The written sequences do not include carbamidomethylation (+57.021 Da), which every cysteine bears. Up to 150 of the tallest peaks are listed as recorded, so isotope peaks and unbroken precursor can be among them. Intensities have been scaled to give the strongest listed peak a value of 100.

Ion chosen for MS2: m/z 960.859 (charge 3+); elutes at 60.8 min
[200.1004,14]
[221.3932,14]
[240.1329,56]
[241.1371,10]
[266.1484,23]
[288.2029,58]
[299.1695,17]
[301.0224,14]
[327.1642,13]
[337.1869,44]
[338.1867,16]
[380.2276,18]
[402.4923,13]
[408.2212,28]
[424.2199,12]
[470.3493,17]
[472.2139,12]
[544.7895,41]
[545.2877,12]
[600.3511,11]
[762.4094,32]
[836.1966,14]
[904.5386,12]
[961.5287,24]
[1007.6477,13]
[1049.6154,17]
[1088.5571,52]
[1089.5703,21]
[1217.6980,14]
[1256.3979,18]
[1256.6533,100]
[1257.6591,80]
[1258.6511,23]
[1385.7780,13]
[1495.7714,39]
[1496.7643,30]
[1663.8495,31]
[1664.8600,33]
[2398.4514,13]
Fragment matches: 288.20 (y2 +LR), 762.41 (y6), 1088.56 (y10), 544.79 (y10++), 1256.65 (y12 +PA), 1495.77 (y15 +PAA), 1663.85 (y17 +PA), 200.10 (b2 +QA), 299.17 (b3 +V), 1049.62 (b11), 1217.70 (b13 +PA), 1385.78 (b15 +PA), 408.22 (y7-H2O++), 424.22 (b5-NH3), 904.54 (b10-NH3), 600.35 (b13-H2O++), 240.13 (int(PAA)), 266.15 (int(PAP)), 327.16 (int(APTG)), 337.19 (int(PAPA)), 241.14 (int(PAA) 13C), 338.19 (int(PAPA) 13C), 545.29 (y10++ 13C), 1257.66 (y12 13C), 1496.76 (y15 13C), 1664.86 (y17 13C)
Matches:
1. QAVAAKPAAIQPAPAPAAPAPTGAPVYDLR, probability 90%
Calculated mass: 2879.5658 Da; Share of listed intensity explained: 79%; Cleavages seen: 9 of 29; Source protein: Putative Sulfite reductase, contains SirA-like domain (NITMOv2_0334, A0A0K2G838); Organism: Nitrospira moscoviensis; Precursor neutral mass: 2879.555 Da; Order taken from the database: Q1-A2, A4-Q11, P12-A13, P14-A15, P16-A18, P19-A20, P21-A24, P25-D28, L29-R30

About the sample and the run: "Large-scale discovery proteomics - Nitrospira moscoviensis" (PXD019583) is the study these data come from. The material is from Nitrospira moscoviensis. Sample conditions: run type: fraction series; strain: M-1; genome: NZ_CP011801.1; material: cells; medium: NOB mineral salts medium with nitrite; setting: membrane bioreactor, steady state; extract: soluble protein fraction, high pH reversed-phase fractionated; fraction: high pH fraction 6. The proteins underwent trypsin digestion. The instrument was Q Exactive.